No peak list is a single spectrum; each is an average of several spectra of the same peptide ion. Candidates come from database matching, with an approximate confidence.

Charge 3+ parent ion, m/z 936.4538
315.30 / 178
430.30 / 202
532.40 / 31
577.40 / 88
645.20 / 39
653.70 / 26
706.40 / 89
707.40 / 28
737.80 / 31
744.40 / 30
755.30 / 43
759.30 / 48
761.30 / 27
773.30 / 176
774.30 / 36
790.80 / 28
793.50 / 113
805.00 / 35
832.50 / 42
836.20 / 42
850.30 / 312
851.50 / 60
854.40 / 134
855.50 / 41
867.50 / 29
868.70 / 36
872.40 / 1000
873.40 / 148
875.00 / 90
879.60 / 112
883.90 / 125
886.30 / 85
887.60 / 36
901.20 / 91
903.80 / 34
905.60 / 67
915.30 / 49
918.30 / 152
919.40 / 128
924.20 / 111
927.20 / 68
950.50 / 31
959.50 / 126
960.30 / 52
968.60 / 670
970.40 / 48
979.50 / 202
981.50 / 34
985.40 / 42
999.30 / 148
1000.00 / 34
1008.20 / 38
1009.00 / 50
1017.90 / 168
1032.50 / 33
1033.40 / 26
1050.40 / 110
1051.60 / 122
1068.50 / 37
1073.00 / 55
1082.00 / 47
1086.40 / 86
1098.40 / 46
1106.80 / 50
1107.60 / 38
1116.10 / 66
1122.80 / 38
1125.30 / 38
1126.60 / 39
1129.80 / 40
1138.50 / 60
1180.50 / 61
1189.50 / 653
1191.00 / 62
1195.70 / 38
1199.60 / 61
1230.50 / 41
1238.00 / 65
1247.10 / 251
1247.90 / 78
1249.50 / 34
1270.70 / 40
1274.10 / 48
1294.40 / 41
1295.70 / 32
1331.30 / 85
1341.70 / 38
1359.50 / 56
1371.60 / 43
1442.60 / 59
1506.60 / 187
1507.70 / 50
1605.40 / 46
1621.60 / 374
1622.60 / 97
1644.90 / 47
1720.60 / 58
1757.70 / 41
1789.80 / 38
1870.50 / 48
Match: IDSSELQVPTEATASDILSGSEFDPAK
Reliability: 99%
Formula: C120H191N29O48
Explained intensity: 60%
Bonds covered: 18 of 26
Annotation: 315.30 y3; 430.30 y4; 577.40 y5; 645.20 b6; 706.40 y6; 707.40 y6 isotope; 755.30 b7-H2O; 773.30 b7; 774.30 b7 isotope; 793.50 y7; 805.00 y16++; 850.30 y8; 854.40 b8-H2O; 855.50 b8-H2O isotope; 872.40 b8; 873.40 b8 isotope; 879.60 b17++; 959.50 y19-H2O++; 968.60 y19++; 979.50 b19++; 1008.20 b20++; 1017.90 y20++; 1032.50 y10-H2O; 1033.40 y10-H2O isotope; 1050.40 y10; 1051.60 b21++; 1082.00 y21++; 1116.10 b22++; 1138.50 y22++; 1189.50 b23++; 1199.60 b11; 1247.10 b24++ or y24++; 1270.70 b12; 1295.70 b25++; 1331.30 b26++; 1371.60 b13; 1442.60 b14; 1644.90 b16; 1757.70 b17

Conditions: The specimen is from Schizosaccharomyces pombe. The experiment used CID for fragmentation. Fragment masses are of low resolution, good to about 0.5 m/z.